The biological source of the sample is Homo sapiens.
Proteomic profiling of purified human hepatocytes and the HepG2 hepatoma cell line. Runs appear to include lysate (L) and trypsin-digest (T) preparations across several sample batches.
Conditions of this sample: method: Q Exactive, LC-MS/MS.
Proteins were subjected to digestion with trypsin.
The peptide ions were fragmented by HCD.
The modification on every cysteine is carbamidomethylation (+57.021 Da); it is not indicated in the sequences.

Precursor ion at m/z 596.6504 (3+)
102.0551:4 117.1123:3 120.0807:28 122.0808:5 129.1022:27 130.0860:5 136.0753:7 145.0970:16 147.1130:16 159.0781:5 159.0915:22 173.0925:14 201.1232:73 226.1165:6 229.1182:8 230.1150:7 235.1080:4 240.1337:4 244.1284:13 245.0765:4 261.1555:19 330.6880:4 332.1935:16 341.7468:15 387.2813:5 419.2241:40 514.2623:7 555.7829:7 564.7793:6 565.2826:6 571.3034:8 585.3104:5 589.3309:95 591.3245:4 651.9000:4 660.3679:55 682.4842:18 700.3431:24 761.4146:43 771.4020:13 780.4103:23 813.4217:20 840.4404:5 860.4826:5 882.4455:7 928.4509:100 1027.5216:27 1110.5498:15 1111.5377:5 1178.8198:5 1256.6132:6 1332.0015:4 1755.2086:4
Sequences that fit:
#1 DLWRIEDVTAGLSANK - 99%
Formula: C78H126N22O26; Calculated monoisotopic mass: 1786.9214 Da; Precursor mass error: +4.5 ppm; Explained intensity: 82%; Protein match: Pleckstrin homology domain-containing family A member 7 (PLEKHA7, Q6IQ23); Observed mass: 1786.929 Da; Order not shown by the fragments: D1-L2, W3-R4, I5-E6
Ion assignments: [(147.1130, "y1"), (261.1555, "y2"), (332.1935, "y3"), (419.2241, "y4"), (589.3309, "y6"), (660.3679, "y7"), (330.6880, "y7(2+)"), (761.4146, "y8"), (860.4826, "y9"), (780.4103, "y14(2+)"), (229.1182, "b2"), (571.3034, "b4"), (813.4217, "b6"), (928.4509, "b7"), (1027.5216, "b8"), (514.2623, "b8(2+)"), (1256.6132, "b11"), (129.1022, "y1-H2O"), (130.0860, "y1-NH3"), (244.1284, "y2-NH3"), (771.4020, "y14-H2O(2+)"), (1110.5498, "b9-H2O"), (1111.5377, "b9-NH3"), (555.7829, "b9-H2O(2+)"), (201.1232, "a2"), (145.0970, "int(TA-CO)"), (159.0781, "int(SA)"), (173.0925, "int(TA)"), (230.1150, "int(TAG)"), (245.0765, "int(ED)"), (585.3104, "int(WRIE)"), (102.0551, "Imm-E"), (159.0915, "Imm-W")]